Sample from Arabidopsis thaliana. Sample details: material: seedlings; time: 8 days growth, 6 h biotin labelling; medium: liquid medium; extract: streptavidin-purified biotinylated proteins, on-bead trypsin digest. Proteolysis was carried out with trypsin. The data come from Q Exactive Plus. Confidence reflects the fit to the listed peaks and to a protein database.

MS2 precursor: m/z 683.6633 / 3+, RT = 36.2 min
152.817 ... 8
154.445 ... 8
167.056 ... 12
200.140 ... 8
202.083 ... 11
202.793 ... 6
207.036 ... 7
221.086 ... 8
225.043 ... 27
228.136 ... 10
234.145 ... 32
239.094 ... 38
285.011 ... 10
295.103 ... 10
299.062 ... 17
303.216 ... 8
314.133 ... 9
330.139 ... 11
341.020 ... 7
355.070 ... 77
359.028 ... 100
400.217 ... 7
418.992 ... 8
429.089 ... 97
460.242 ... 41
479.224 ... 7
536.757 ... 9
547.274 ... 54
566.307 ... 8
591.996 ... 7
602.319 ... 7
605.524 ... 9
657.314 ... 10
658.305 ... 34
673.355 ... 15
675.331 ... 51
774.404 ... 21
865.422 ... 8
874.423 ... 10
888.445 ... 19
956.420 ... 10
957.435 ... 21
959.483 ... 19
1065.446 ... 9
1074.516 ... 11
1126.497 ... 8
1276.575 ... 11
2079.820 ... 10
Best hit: AKAETTASNTDANVQSPESK
Certainty: confident, 99%
Chemical formula: C82H137N25O36
Calculated mass: 2047.9658 Da
Mass error: +1.1 ppm
Explained intensity: 38%
Bond coverage: 13 of 19
Measured neutral mass: 2047.968 Da
Stretches of unproven order: A1-K2, A3-E4, S8-N9, P17-E18, S19-K20
What each peak is: y5 at 547.274, y6 at 675.331, y4 at 460.242, y6-NH3 at 658.305, y2 at 234.145, y7 at 774.404, y8 at 888.445, y9 at 959.483, b7 at 673.355, y10 at 1074.516, y6-H2O at 657.314, b9 at 874.423, b11-H2O++ at 536.757, internal SPE at 314.133, b2 at 200.140, b6 at 602.319, b4 at 400.217